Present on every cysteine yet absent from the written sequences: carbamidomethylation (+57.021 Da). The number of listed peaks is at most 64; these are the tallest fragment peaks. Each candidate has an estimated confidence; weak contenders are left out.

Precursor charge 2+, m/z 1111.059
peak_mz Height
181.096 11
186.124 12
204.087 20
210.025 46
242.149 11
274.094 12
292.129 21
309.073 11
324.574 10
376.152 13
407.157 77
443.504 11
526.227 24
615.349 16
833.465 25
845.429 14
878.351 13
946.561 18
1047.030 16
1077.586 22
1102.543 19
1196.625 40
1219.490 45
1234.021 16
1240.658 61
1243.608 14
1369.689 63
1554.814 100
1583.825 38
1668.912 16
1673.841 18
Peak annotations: [(833.47, "y7"), (946.56, "y8"), (1077.59, "y9"), (1240.66, "y10"), (1369.69, "y11"), (1554.81, "y13"), (292.13, "b2"), (407.16, "b3"), (1102.54, "precursor-NH3 2+"), (186.12, "GK internal")]
Assignment: YQDFLGKEYMIAMQSLRK
Match probability: 90%
Close rivals: none in contention
Elemental formula: C100H157N25O28S2 | Theoretical neutral mass: 2220.1071 Da | Matched intensity: 50% | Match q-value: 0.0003

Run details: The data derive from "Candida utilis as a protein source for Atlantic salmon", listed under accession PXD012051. The sample is from Salmo salar. Conditions of this sample: material: blood plasma. The proteins underwent trypsin digestion. These spectra were measured on Q Exactive.